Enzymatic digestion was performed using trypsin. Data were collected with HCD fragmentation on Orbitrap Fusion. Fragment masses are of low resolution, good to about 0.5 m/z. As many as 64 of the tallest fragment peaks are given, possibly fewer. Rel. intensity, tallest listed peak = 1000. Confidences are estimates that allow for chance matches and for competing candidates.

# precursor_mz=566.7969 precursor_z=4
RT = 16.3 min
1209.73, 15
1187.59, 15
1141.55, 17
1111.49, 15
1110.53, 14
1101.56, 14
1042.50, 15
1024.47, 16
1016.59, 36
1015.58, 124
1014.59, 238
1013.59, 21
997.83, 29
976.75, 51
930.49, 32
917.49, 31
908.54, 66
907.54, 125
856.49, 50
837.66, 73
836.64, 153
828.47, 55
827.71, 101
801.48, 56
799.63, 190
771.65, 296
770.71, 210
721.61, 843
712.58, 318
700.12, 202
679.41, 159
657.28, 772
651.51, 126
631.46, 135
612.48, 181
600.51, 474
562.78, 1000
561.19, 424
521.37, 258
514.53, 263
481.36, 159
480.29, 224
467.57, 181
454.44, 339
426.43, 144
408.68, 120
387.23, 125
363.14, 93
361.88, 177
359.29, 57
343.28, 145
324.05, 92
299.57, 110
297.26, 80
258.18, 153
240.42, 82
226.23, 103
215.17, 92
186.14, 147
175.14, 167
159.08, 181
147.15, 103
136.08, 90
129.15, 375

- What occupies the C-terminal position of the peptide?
  K, that is, lysine.

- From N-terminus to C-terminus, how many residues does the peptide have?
  20 amino acid residues.

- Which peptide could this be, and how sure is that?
  RADHLEELLEQHKGSSLSSK
Posterior probability: 99%

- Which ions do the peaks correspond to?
  129.15 -> a1 or y1-H2O, 521.37 -> y5, 480.29 -> b4, 361.88 -> b6(2+), 836.64 -> y15(2+), 343.28 -> b3, 426.43 -> b7(2+), 147.15 -> y1, 297.26 -> b5(2+), 930.49 -> y9, 1187.59 -> y11

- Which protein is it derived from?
  Centrosomal protein of 131 kDa (Cep131, Q62036), residues 1041 to 1060.

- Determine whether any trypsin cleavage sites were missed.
  2: after R1 and K13.